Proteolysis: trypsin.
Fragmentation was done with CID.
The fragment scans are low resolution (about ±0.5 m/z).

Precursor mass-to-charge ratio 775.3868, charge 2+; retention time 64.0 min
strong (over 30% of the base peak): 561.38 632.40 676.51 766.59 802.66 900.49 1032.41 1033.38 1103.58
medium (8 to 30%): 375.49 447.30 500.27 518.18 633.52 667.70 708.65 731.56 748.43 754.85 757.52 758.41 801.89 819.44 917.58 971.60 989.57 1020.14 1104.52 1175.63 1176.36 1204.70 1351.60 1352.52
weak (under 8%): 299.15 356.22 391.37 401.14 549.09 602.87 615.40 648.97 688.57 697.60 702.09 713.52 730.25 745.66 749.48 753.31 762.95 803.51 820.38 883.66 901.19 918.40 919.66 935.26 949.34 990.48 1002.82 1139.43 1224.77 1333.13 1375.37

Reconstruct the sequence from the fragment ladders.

The neutral mass is 1548.759 Da for the 2+ precursor at m/z 775.3868.

With water plus a proton (19.018) as the starting point, the y ladder from the C-terminus reads:
y 375.49: +356.47 = a gap of unknown composition
y 561.38: +185.89 = W
y 632.40: +71.02 = A
y 731.56: +99.16 = V
y 802.66: +71.10 = A
y 917.58: +114.92 = D
y 1032.41: +114.83 = D
y 1103.58: +71.17 = A
y 1204.70: +101.12 = T
y 1351.60: +146.90 = F
End of the y ladder to MH+: 198.17 = possibly P + T, or V + V (order not shown)

b ladder as read from the N-terminus, with a proton (1.007) as the base:
b 447.30: +446.29 = a gap of unknown composition
b 518.18: +70.88 = A
b 748.43: +230.25 = possibly D + D, or E + T, or M + V (order not shown)
b 819.44: +71.01 = A
b 989.57: +170.13 = possibly A + V, or G + L/I (order not shown)
b 1175.63: +186.06 = W
MH+ minus water minus the last b ion: 356.13 = a gap of unknown composition

Partial sequence: [gap 198.17]FTADDAVAW[gap 356.47].

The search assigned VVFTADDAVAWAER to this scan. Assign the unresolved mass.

- VV: calculated 198.137, observed 198.17
- AER: calculated 356.181, observed 356.47
Calculated mass 1548.757 Da; observed 1548.759 Da.

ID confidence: high, 99%
Fragment annotation: y3 at 375.49, b4 at 447.30, b5-H2O at 500.27, b5 at 518.18, y4 at 561.38, y11^2 at 602.87, y5 at 632.40, y12^2 at 676.51, y6-H2O at 713.52, y6 at 731.56, b7 at 748.43, b7 M+1 at 749.48, p-H2O^2 at 766.59, y7 at 802.66, y7 M+1 at 803.51, b8 at 819.44, b8 M+1 at 820.38, b9-H2O or y8-NH3 at 900.49, y8 at 917.58, b10-H2O at 971.60, b10 at 989.57, b10 M+1 at 990.48, y9 at 1032.41, y9 M+1 at 1033.38, y10 at 1103.58, y10 M+1 at 1104.52, b11 at 1175.63, y11 at 1204.70, y12 at 1351.60, y12 M+1 at 1352.52